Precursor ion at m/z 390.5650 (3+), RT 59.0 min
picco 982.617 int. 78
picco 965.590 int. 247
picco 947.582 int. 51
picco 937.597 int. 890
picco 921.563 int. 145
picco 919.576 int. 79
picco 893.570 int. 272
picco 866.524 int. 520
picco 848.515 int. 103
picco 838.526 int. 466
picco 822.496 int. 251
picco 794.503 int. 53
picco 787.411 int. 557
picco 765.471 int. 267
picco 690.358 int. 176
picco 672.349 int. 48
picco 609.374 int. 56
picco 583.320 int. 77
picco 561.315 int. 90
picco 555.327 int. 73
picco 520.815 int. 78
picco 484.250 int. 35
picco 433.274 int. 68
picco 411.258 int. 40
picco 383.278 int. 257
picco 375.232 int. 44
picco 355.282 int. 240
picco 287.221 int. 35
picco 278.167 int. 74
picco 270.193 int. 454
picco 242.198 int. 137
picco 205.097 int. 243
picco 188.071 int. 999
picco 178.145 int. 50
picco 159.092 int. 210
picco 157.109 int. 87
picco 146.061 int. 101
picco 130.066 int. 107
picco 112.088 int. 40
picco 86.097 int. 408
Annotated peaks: 205.10 = y1 +W; 561.32 = y4 +RTV; 690.36 = y5 +E; 787.41 = y6 +P; 270.19 = b2 +RL; 383.28 = b3 +I; 609.37 = b5 +PE; 765.47 = b6 +R; 866.52 = b7 +T; 965.59 = b8 +V; 672.35 = y5-H2O; 848.52 = b7-H2O; 947.58 = b8-H2O; 242.20 = a2; 355.28 = a3; 838.53 = a7; 937.60 = a8; 484.25 = int(PERT); 583.32 = int(PERTV); 86.10 = immonium L/I; 112.09 = immonium R-NH3; 159.09 = immonium W
Shortlist: {"RLIPERTVW": 0.99}
Mods: none
Formula: C54H88N16O13
Error: +1.3 ppm
Share of listed intensity explained: 68%
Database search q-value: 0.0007
Observed mass: 1168.673 Da
Order not fixed by the main ion series: R1-L2

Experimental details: Organism of origin: Homo sapiens. Recorded for this sample: extract: MHC class I immunoprecipitated peptides. Peptides analyzed as is, no protease digest. Acquired on orbitrap.